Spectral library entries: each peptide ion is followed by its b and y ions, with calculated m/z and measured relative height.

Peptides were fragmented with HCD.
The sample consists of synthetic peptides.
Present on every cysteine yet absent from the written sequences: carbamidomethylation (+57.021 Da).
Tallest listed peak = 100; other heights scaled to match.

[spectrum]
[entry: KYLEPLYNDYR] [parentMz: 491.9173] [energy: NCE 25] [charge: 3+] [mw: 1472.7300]
m/z  norm. int.  annotation
175.119  9  y1
284.130  4  y4^2
316.176  13  b5^2
338.182  37  y2
365.661  30  y5^2
372.718  4  b6^2
405.250  5  b3
453.209  20  y3
470.730  10  y7^2
534.292  59  b4
567.252  86  y4
631.345  54  b5
730.315  100  y5
744.429  88  b6
843.400  5  y6
907.492  8  b7

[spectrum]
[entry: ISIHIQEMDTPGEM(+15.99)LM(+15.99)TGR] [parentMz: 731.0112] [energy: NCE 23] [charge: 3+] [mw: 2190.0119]
m/z  norm. int.  annotation
175.119  1  y1
201.123  1  b2
232.140  2  y2
297.157  1  y5^2
333.188  5  y3
370.675  2  y6^2
411.229  2  b7^2
435.196  2  y7^2
451.266  2  b4
476.750  1  b8^2
480.223  11  y4
512.234  100  y9^2
534.263  9  b9^2
562.757  11  y10^2
564.350  3  b5
584.787  22  b10^2
593.308  7  y5
620.271  1  y11^2
633.313  2  b11^2
661.824  2  b12^2
685.791  1  y12^2
692.409  3  b6
726.345  3  b13^2
740.343  7  y6
750.312  1  y13^2
799.863  4  b14^2
821.452  5  b7
856.405  2  b15^2
869.386  3  y7
926.407  9  y8
929.923  1  b16^2
939.413  1  y16^2
952.492  4  b8
980.447  1  b17^2
995.955  2  y17^2
1023.460  26  y9
1067.519  10  b9
1168.567  26  b10
1239.534  1  y11
1322.641  1  b12
1451.683  1  b13

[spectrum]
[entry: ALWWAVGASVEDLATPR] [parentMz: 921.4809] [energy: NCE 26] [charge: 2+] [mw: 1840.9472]
m/z  norm. int.  annotation
175.119  5  y1
185.128  1  b2
272.172  18  y2
371.208  20  b3
373.219  21  y3
444.257  5  y4
628.324  35  b5
672.367  7  y6
727.393  27  b6
736.381  9  y14^2
784.414  9  b7
801.410  14  y7
829.420  9  y15^2
855.451  13  b8
900.479  13  y8
942.483  3  b9
987.511  42  y9
1058.548  25  y10
1115.569  100  y11
1170.594  1  b11
1214.638  49  y12
1285.675  37  y13
1398.705  3  b13
1469.742  3  b14
1471.754  12  y14
1570.790  2  b15

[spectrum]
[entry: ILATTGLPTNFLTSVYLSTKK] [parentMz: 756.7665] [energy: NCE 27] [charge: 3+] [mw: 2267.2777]
m/z  norm. int.  annotation
147.113  2  y1
227.175  71  b2
275.208  1  y2
298.213  19  b3
370.221  1  y6^2
376.255  2  y3
399.260  6  b4
463.287  7  y4
500.308  2  b5
513.795  2  y9^2
557.329  5  b6
570.337  1  y10^2
576.372  4  y5
643.871  1  y11^2
670.413  4  b7
700.893  2  y12^2
739.435  11  y6
751.417  12  y13^2
799.943  100  y14^2
838.503  3  y7
856.485  11  y15^2
884.996  38  y16^2
925.535  9  y8
935.520  36  y17^2
982.557  2  b10
986.044  34  y18^2
1021.562  70  y19^2
1026.583  16  y9
1078.104  6  y20^2
1129.625  2  b11
1139.667  8  y10
1286.735  4  y11
1400.778  3  y12
1501.826  1  y13
1598.879  19  y14

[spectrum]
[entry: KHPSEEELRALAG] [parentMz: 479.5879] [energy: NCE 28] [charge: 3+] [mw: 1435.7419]
m/z  norm. int.  annotation
147.076  37  y2
225.627  1  b4^2
260.160  1  y3
266.161  32  b2
290.148  5  b5^2
300.695  1  y6^2
354.669  11  b6^2
363.214  1  b3
419.190  8  b7^2
450.246  2  b4
475.733  2  b8^2
487.299  11  y5
553.783  5  b9^2
579.289  6  b5
586.301  16  y11^2
589.302  56  b10^2
600.383  21  y6
645.844  100  b11^2
654.831  2  y12^2
681.362  30  b12^2
708.331  5  b6
729.425  15  y7
837.374  4  b7
858.468  7  y8
987.511  1  y9
1074.543  1  y10

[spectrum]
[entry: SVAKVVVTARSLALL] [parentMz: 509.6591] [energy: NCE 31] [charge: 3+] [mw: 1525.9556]
m/z  norm. int.  annotation
132.102  81  y1
187.108  16  b2
245.186  16  y2
258.145  6  b3
386.240  8  b4
485.308  22  b5
506.319  5  b10^2
549.835  13  b11^2
584.377  14  b6
606.377  29  b12^2
641.896  100  b13^2
672.440  2  y6
683.445  5  b7
698.438  26  b14^2
743.477  2  y7
784.493  2  b8
844.525  6  y8
943.594  1  y9
1011.631  5  b10
1042.662  1  y10
1098.663  1  b11
1211.747  1  b12
1282.784  6  b13

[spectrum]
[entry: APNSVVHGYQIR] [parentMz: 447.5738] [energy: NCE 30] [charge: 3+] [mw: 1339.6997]
m/z  norm. int.  annotation
169.097  22  b2
175.119  14  y1
283.140  9  b3
288.203  4  y2
353.188  5  b7^2
387.206  45  y6^2
416.262  7  y3
436.741  27  y7^2
486.275  10  y8^2
529.791  45  y9^2
579.325  11  y4
586.812  100  y10^2
635.339  34  y11^2
636.346  74  y5
773.405  42  y6
872.474  24  y7
971.542  4  y8

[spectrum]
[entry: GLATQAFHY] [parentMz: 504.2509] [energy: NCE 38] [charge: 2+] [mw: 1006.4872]
m/z  norm. int.  annotation
171.113  60  b2
182.081  18  y1
242.150  11  b3
319.140  100  y2
333.156  1  y5^2
343.198  3  b4
383.680  1  y6^2
419.198  1  y7^2
466.208  23  y3
537.246  23  y4
665.304  7  y5
766.352  14  y6
837.389  15  y7

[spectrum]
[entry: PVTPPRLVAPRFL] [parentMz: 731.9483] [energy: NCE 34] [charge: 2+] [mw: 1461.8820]
m/z  norm. int.  annotation
132.102  4  y1
197.128  100  b2
279.170  14  y2
298.176  51  b3
408.261  13  y7^2
435.271  5  y3
466.290  3  b9^2
486.311  3  y8^2
532.324  18  y4
534.837  4  y9^2
583.364  67  y10^2
592.867  80  b11^2
603.361  18  y5
633.888  18  y11^2
648.383  7  b6
666.401  15  b12^2
683.422  7  y12^2
702.430  21  y6
761.467  3  b7
815.514  24  y7
860.535  10  b8
931.572  34  b9
1068.668  3  y9
1165.720  8  y10
1266.768  2  y11

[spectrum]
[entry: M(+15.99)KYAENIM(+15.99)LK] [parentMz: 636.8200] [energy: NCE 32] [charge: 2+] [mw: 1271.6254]
m/z  norm. int.  annotation
147.113  24  y1
260.197  23  y2
276.138  79  b2
377.165  3  b6^2
407.232  32  y3
433.707  5  b7^2
439.201  49  b3
507.225  5  b8^2
510.238  9  b4
520.316  10  y4
563.302  20  y9^2
634.359  24  y5
639.281  5  b5
753.324  11  b6
763.402  29  y6
834.439  79  y7
866.408  11  b7
997.502  100  y8
1013.443  5  b8
1125.597  8  y9

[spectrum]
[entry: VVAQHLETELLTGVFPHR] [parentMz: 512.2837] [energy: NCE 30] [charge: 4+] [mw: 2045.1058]
m/z  norm. int.  annotation
175.119  23  y1
199.144  36  b2
205.119  13  y3^2
278.653  18  y4^2
312.178  10  y2
356.698  5  y6^2
407.222  19  y7^2
409.231  100  y3
504.261  10  b9^2
556.299  86  y4
560.803  12  b10^2
655.367  24  y5
712.389  86  y6
777.425  5  b7
813.437  94  y7
924.492  4  y16^2
926.521  17  y8
1007.516  20  b9
1120.600  17  b10

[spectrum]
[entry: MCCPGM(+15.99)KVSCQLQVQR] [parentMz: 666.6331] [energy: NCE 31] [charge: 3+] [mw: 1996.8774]
m/z  norm. int.  annotation
175.119  6  y1
292.078  48  b2
303.178  7  y2
402.246  13  y3
452.109  16  b3
530.305  24  y4
643.389  13  y5
725.369  13  y12^2
771.447  5  y6
773.895  100  y13^2
853.910  53  y14^2
931.478  13  y7
933.926  6  y15^2
1018.510  49  y8
1117.578  12  y9
1245.673  4  y10